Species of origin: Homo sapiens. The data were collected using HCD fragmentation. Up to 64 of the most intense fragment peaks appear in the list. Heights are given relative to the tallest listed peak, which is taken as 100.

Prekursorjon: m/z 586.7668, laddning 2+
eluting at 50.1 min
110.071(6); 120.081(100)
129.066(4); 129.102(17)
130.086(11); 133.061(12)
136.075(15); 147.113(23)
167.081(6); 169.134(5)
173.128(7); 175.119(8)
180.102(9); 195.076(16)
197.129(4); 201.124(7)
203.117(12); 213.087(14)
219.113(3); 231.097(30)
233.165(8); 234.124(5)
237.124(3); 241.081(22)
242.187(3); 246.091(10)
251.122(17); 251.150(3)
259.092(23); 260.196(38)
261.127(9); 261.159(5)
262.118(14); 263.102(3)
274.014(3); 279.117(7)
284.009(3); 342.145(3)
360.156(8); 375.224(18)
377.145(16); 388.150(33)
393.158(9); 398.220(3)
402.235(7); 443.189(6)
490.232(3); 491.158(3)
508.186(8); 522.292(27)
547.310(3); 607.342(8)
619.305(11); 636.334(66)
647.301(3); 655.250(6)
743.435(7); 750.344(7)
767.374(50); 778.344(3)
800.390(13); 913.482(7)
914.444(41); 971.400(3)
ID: EEFMNFDLK
Posterior probability: 99%
PTMs: none; Molecular formula: C53H77N11O17S; Intensity explained: 71%; Bond coverage: 7 of 8; Protein: IgG receptor FcRn large subunit p51 (FCGRT, P55899); Taxon: Homo sapiens
Annotated peaks:
Imm-F 120.081
y1-18 129.102
y1-17 130.086
y1 147.113
a2 231.097
int. NF-28 234.124
b2-18 241.081
y2-18 242.187
int. MN 246.091
int. FM-28 251.122
b2 259.092
y2 260.196
int. NF 262.118
int. FD 263.102
int. FM 279.117
y3 375.224
int. NFD 377.145
b3-18 388.150
int. FMN 393.158
int. NFDL 490.232
int. MNFD 508.186
y4 522.292
y5-17 619.305
y5 636.334
y6-17 750.344
y6 767.374
y7 914.444